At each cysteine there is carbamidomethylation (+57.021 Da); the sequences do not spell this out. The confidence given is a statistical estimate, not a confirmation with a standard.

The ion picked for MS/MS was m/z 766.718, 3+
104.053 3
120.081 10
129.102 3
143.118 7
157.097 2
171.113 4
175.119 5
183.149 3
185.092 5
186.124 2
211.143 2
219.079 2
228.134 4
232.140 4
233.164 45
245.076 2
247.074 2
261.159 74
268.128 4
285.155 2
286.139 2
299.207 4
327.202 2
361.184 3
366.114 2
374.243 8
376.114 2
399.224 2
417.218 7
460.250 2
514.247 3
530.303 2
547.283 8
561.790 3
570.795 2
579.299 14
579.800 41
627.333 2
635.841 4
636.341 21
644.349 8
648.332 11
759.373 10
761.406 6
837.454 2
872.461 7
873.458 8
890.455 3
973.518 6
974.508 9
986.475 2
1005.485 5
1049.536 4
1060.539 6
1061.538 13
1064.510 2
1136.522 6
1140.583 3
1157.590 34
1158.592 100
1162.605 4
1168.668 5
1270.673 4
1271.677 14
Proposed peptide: GLGVAEVSHQAIMDELTSVADR - 0.90
Mods: none; Elemental formula: C96H160N28O35S; Monoisotopic mass: 2297.1322 Da; Explained intensity: 13%; Observed mass: 2297.132 Da
What each peak is:
104.053,immonium M
143.118,a(2)
171.113,b(2)
175.119,y(1)
228.134,b(3)
299.207,a(4)
327.202,b(4)
361.184,y(3)
460.250,y(4)
547.283,y(5)
648.332,y(6)
890.455,y(8)
986.475,y(18)++
1005.485,y(9)
1049.536,b(11)
1064.510,y(20)++
1136.522,y(10)
Probably mixed in: FILPSTLDNLGQGR, charge 2, m/z 765.92; its peaks: y(2) 232.140, b(2) 261.159, b(3) 374.243, y(4) 417.218, y(5) 530.303, y(6) 644.349, y(7) 759.373, y(8) 872.461, y(10) 1060.539, y(11) 1157.590, y(12) 1270.673

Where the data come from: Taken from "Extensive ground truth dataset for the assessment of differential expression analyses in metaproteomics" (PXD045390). The digest was prepared with trypsin. Fragment spectra were generated by HCD and measured on Orbitrap Exploris 480.